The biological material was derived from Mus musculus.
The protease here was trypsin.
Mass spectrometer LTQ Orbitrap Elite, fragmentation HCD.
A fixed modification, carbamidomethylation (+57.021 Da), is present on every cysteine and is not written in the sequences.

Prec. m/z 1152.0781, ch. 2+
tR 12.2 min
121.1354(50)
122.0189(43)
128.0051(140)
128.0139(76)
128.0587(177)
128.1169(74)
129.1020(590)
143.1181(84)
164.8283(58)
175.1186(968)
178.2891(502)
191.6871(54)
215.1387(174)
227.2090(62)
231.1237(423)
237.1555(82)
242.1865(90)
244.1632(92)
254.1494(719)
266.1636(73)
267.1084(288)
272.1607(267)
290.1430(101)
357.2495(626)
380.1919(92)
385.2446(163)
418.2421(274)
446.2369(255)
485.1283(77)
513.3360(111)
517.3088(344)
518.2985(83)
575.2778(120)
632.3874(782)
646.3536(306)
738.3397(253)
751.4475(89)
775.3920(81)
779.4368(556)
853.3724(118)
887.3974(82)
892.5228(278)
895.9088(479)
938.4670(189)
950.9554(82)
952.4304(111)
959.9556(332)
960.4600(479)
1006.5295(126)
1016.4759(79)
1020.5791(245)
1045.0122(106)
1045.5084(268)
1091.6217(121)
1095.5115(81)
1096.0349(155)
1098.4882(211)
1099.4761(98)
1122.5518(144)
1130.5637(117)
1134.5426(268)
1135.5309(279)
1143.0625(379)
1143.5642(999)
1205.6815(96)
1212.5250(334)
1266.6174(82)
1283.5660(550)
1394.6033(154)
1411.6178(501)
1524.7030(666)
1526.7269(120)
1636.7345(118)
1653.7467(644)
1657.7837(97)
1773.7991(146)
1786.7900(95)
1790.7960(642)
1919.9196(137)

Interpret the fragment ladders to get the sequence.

Precursor (2+) at m/z 1152.0781: neutral mass 2302.142 Da.

y series, read from the C-terminus, beginning at water plus a proton (19.018):
y1 175.1186: +156.1008 = R
y2 290.1430: +115.0244 = D
y3 418.2421: +128.0991 = K
y4 517.3088: +99.0667 = V
y5 646.3536: +129.0448 = E
y6 775.3920: +129.0384 = E
y7 938.4670: +163.0750 = Y
y8 1098.4882: +160.0212 = C(+57.02)
y9 1212.5250: +114.0368 = N
y10 1283.5660: +71.0410 = A
y11 1411.6178: +128.0518 = Q
y12 1524.7030: +113.0852 = L/I
y13 1653.7467: +129.0437 = E
y14 1790.7960: +137.0493 = H
From the final y ion to the full peptide (MH+): 512.35 = a stretch of undetermined residues

b ions: N-terminus first, starting mass one proton (1.007):
b2 215.1387: +214.1314 = a gap that may be L/I + T (this step gives no order)
b3 272.1607: +57.0220 = G
b4 385.2446: +113.0839 = L/I
b5 513.3360: +128.0914 = K
b7 779.4368: +266.1008 = a gap that may be E + H (this step gives no order)
b8 892.5228: +113.0860 = L/I
b9 1020.5791: +128.0563 = Q
b10 1091.6217: +71.0426 = A
b11 1205.6815: +114.0598 = N

That gives (214.1314 Da)GLKHELQANCYEEVKDR; these steps do not settle the rest. L = Leu or Ile.

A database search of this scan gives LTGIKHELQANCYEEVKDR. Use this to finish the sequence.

LT accounts for the 214.1314 gap (calc. 214.132).
Whole peptide: calculated 2302.138 Da, measured 2302.142.

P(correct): 0.99
Peak identities: 175.12 [y1], 215.14 [b2], 242.19 [int(IK)], 244.16 [a3], 254.15 [b3-18], 267.11 [int(HE)], 272.16 [b3], 290.14 [y2], 357.25 [a4], 380.19 [int(HEL)], 385.24 [b4], 418.24 [y3], 513.34 [b5], 517.31 [y4], 632.39 [b6-18], 646.35 [y5], 751.45 [a7], 775.39 [y6], 779.44 [b7], 887.40 [y14-17^2], 892.52 [b8], 895.91 [y14^2], 938.47 [y7], 950.96 [y15-18^2], 959.96 [y15^2], 960.46 [y15^2 isotope], 1020.58 [b9], 1045.01 [y17^2], 1091.62 [b10], 1098.49 [y8], 1143.06 [p-18^2], 1143.56 [p-17^2], 1205.68 [b11], 1212.53 [y9], 1283.57 [y10], 1394.60 [y11-17], 1411.62 [y11], 1524.70 [y12], 1636.73 [y13-17], 1653.75 [y13], 1657.78 [b14], 1773.80 [y14-17], 1790.80 [y14]